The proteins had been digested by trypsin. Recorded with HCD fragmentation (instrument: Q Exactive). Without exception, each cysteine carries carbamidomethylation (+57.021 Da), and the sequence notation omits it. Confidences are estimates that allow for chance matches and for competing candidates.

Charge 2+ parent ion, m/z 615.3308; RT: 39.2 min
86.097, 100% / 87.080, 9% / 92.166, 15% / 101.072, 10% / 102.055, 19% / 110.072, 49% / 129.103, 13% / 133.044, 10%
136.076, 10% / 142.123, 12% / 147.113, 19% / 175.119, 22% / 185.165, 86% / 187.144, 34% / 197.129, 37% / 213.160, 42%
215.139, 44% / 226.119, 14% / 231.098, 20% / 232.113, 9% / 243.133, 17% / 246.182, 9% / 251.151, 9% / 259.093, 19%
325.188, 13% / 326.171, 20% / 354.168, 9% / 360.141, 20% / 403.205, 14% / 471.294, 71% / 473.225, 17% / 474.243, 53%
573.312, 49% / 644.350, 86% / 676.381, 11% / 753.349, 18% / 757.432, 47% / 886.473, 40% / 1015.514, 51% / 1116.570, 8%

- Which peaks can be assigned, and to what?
  175.119 y1 +R, 403.205 y3 +NN, 474.243 y4 +A, 573.312 y5 +V, 644.350 y6 +A, 757.432 y7 +L, 886.473 y8 +E, 1015.514 y9 +E, 1116.570 y10 +T, 215.139 b2 +LT, 473.225 b4 +EE, 197.129 b2-H2O, 326.171 b3-H2O, 187.144 a2, 231.098 internal TE, 243.133 internal EL, 259.093 internal EE, 360.141 internal TEE, 86.097 immonium L/I, 102.055 immonium E

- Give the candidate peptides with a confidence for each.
  - LTEELAVANNR: high

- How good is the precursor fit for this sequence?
  +4.8 ppm, based on a calculated m/z of 615.3279.

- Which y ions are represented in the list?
  y1, y3, y4, y5, y6, y7, y8, y9 and y10.

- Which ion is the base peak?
  m/z 86.097 represents immonium L/I, namely the immonium ion of leucine or isoleucine.